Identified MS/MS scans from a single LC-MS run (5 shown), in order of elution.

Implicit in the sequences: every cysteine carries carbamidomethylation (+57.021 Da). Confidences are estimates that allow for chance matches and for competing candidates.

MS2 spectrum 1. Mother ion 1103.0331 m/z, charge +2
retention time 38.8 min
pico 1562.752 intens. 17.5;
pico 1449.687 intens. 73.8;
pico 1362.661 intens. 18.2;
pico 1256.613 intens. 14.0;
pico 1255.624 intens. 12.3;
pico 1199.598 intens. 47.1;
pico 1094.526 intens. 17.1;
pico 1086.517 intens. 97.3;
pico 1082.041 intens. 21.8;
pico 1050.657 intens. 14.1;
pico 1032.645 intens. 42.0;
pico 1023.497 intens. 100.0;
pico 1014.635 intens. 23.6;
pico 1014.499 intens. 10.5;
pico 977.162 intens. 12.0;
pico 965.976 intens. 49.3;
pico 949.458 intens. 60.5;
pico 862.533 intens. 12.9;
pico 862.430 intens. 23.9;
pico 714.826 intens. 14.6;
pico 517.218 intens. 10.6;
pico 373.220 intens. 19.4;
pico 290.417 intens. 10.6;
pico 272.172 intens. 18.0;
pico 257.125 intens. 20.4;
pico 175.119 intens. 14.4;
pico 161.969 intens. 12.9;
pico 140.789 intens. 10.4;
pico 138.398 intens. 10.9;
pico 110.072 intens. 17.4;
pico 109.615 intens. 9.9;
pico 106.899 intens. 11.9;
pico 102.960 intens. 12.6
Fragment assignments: 175.12 = y1, 272.17 = y2, 373.22 = y3, 862.43 = y8, 949.46 = y9, 1086.52 = y10, 1199.60 = y11, 1362.66 = y12, 1449.69 = y13, 1023.50 = y19++, 1255.62 = b12, 965.98 = y18-H2O++, 1014.50 = y19-H2O++, 110.07 = imm(H)
Candidate: ASPSGQNISYIHSSSESVTPR picked at isotope +1 (0.90)
Bonds covered: 10 of 20
Taxon: Homo sapiens
Stretches of unproven order: A1-S2, P3-I8, S14-V18

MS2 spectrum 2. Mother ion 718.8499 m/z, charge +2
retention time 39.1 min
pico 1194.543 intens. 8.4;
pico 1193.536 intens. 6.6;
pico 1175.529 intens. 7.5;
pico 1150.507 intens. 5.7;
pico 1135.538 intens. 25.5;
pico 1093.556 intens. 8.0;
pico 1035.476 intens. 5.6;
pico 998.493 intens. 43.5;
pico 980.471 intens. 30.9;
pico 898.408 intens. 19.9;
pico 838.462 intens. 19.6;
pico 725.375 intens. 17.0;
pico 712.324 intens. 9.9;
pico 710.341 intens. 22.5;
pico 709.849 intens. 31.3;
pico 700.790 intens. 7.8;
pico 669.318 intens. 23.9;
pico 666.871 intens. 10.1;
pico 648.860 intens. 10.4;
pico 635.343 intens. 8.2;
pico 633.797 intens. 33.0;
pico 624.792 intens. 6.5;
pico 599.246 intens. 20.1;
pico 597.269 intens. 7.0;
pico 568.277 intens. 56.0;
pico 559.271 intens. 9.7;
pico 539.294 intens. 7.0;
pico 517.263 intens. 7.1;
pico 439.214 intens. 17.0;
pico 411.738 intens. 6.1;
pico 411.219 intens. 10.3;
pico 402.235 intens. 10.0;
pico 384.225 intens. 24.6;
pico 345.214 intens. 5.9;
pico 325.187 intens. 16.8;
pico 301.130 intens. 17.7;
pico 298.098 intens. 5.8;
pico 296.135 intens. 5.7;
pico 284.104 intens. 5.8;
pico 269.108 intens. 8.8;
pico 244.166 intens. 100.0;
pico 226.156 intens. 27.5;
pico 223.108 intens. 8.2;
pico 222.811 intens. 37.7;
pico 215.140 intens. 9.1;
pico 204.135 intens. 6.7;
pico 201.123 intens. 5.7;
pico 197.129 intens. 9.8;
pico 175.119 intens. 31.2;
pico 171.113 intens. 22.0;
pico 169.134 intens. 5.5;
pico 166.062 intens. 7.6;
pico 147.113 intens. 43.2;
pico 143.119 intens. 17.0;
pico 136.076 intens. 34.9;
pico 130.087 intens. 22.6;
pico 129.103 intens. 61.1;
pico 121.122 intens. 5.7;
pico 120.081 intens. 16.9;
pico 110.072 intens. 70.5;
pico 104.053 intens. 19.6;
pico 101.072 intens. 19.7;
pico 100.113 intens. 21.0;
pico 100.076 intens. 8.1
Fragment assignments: 147.11 = y1, 244.17 = y2, 345.21 = y3, 402.24 = y4, 539.29 = y5, 725.38 = y6, 838.46 = y7, 998.49 = y8, 1135.54 = y9, 568.28 = y9++, 633.80 = y10++, 669.32 = y11++, 171.11 = b2, 439.21 = b4, 599.25 = b5, 712.32 = b6, 898.41 = b7, 1035.48 = b8, 1193.54 = b10, 597.27 = b10++, 129.10 = y1-H2O, 130.09 = y1-NH3, 226.16 = y2-H2O, 384.23 = y4-H2O, 411.22 = y7-NH3++, 980.47 = y8-H2O, 559.27 = y9-H2O++, 624.79 = y10-H2O++, 1175.53 = b10-H2O, 143.12 = a2, 709.85 = precursor-H2O++, 710.34 = precursor-NH3++, 269.11 = internal MH, 296.14 = internal HGT, 298.10 = internal HC, 104.05 = imm(M), 110.07 = imm(H), 1194.54 = b10 isotope
Candidate: VAMHCLWHGTPK (0.99)
Bonds covered: 11 of 11
Taxon: Homo sapiens
Stretches of unproven order: none

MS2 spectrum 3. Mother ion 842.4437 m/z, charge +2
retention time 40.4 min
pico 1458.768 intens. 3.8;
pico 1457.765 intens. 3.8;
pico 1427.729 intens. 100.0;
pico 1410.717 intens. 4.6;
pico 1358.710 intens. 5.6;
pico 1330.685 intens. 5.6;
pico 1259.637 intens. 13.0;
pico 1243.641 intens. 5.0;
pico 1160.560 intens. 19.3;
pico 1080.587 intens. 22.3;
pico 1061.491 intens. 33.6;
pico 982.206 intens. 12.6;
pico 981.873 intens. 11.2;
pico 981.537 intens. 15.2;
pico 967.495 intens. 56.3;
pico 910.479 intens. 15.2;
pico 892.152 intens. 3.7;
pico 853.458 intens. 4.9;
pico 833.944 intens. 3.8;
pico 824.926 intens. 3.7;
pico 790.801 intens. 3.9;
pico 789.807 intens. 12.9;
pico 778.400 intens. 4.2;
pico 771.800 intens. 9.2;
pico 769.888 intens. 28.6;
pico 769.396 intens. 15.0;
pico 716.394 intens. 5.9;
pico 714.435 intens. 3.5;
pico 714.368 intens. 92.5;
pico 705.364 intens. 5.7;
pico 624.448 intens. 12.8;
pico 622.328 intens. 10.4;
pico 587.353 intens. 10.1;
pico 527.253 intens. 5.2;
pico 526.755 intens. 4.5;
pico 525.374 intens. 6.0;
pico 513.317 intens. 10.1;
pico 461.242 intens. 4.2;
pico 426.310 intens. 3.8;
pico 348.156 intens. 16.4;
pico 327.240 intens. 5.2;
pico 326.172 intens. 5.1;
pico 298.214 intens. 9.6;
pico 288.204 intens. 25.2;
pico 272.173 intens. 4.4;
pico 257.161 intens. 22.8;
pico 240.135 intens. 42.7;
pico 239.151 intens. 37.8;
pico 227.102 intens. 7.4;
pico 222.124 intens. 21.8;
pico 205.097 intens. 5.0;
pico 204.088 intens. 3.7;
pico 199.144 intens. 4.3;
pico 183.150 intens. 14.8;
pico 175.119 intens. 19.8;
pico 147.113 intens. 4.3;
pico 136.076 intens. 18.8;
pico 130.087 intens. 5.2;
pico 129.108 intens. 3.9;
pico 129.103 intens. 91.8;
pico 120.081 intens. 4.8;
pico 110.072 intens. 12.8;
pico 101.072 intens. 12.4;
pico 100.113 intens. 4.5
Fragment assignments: 175.12 = y1, 288.20 = y2, 587.35 = y5, 716.39 = y6, 853.46 = y7, 910.48 = y8, 967.50 = y9, 1080.59 = y10, 1243.64 = y11, 622.33 = y11++, 1330.69 = y12, 1427.73 = y13, 714.37 = y13++, 778.40 = y14++, 257.16 = b2, 1410.72 = y13-NH3, 705.36 = y13-H2O++, 769.40 = y14-H2O++, 769.89 = y14-NH3++, 239.15 = b2-H2O, 240.14 = b2-NH3, 833.94 = precursor-NH3++, 348.16 = internal PSY, 461.24 = internal PSYI, 101.07 = imm(Q), 110.07 = imm(H), 136.08 = imm(Y)
Candidate: KQPSYIGGHEGLELR (0.99)
Bonds covered: 12 of 14
Taxon: Homo sapiens
Stretches of unproven order: G11-E13

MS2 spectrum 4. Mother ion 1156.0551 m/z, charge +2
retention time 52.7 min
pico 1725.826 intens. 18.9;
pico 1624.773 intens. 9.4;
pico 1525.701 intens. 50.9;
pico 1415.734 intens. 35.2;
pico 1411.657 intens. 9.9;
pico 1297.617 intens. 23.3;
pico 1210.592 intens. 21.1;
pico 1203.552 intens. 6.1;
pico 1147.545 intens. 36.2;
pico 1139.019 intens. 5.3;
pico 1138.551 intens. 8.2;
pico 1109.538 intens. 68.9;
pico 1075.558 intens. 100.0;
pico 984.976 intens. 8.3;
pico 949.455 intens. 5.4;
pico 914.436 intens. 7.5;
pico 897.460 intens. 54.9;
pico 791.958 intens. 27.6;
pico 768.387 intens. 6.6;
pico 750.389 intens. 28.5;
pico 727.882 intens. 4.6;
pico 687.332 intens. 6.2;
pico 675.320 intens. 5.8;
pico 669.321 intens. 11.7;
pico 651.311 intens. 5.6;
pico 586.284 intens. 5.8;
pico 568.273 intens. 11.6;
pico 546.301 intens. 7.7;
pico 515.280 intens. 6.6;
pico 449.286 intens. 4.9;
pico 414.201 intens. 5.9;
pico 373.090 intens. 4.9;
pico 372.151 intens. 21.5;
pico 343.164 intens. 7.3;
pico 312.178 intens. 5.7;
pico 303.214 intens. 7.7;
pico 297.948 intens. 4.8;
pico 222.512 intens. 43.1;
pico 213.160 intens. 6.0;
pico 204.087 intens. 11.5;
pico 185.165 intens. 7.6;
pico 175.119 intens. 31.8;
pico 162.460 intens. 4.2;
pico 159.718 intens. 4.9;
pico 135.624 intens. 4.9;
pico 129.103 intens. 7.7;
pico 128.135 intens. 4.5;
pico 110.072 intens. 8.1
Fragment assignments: 175.12 = y1, 303.21 = y2, 546.30 = y5, 750.39 = y7, 897.46 = y8, 1109.54 = y10, 1210.59 = y11, 1297.62 = y12, 1411.66 = y13, 1525.70 = y14, 1624.77 = y15, 1725.83 = y16, 949.46 = y18++, 984.98 = y19++, 343.16 = b4, 414.20 = b5, 586.28 = b7, 687.33 = b8, 568.27 = b7-H2O, 669.32 = b8-H2O, 768.39 = b9-H2O, 1147.55 = precursor-NH3++
Candidate: IGGDAATTVNNSTPDFGFGGQ(deam)KR (0.99)
Bonds covered: 14 of 22
Taxon: Homo sapiens
Stretches of unproven order: I1-D4, A6-T7, P14-D15, G17-F18, G19-Q21

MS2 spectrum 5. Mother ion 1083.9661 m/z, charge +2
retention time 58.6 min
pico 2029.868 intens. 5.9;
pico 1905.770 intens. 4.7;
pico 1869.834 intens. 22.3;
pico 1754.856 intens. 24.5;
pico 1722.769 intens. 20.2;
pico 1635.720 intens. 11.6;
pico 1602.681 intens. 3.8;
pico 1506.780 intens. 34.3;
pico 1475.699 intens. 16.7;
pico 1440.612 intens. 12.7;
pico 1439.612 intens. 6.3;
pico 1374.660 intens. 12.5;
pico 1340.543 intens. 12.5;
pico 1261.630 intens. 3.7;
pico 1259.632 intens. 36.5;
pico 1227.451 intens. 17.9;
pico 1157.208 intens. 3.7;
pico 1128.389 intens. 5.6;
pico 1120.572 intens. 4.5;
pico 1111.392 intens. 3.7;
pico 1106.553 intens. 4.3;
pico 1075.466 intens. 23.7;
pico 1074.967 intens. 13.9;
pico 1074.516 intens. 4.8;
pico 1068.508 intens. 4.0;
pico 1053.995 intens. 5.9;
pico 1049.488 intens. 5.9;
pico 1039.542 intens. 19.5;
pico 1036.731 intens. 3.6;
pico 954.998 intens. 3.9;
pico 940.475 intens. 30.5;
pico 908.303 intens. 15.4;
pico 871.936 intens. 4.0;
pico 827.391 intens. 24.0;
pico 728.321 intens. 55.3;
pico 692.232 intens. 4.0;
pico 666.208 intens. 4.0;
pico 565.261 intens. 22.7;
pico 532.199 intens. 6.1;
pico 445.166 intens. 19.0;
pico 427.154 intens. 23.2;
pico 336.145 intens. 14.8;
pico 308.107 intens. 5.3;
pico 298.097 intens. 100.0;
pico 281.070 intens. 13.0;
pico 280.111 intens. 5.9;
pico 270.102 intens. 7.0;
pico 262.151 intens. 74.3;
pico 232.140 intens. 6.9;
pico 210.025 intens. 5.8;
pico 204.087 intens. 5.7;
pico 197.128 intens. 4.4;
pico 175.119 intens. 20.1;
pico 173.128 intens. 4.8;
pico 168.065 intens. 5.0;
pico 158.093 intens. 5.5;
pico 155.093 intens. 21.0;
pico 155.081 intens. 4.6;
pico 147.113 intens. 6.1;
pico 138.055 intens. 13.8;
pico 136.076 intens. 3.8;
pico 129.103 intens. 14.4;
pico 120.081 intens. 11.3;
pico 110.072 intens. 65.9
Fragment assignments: 175.12 = y1, 262.15 = y2, 565.26 = y5, 728.32 = y6, 827.39 = y7, 940.48 = y8, 1039.54 = y9, 1259.63 = y11, 1374.66 = y12, 1475.70 = y13, 1722.77 = y15, 1869.83 = y16, 2029.87 = y17, 298.10 = b2, 445.17 = b3, 532.20 = b4, 692.23 = b5, 908.30 = b7, 1128.39 = b9, 1227.45 = b10, 1340.54 = b11, 1439.61 = b12, 1602.68 = b13, 1905.77 = b16, 158.09 = y1-NH3, 427.15 = b3-H2O, 270.10 = a2, 1074.97 = precursor-H2O++, 280.11 = internal CF-CO, 308.11 = internal CF, 110.07 = imm(H), 120.08 = imm(F), 136.08 = imm(Y), 1075.47 = precursor-H2O++ isotope
Candidate: HCFSCTDGYVLVYSTDSR (0.99)
Bonds covered: 14 of 17
Taxon: Homo sapiens
Stretches of unproven order: G8-Y9, S14-D16

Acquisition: Taxonomy: Homo sapiens. The sample: material: kidney tissue; method: LC-MS/MS, Q Exactive HF. Digestion enzyme: trypsin. These are HCD spectra.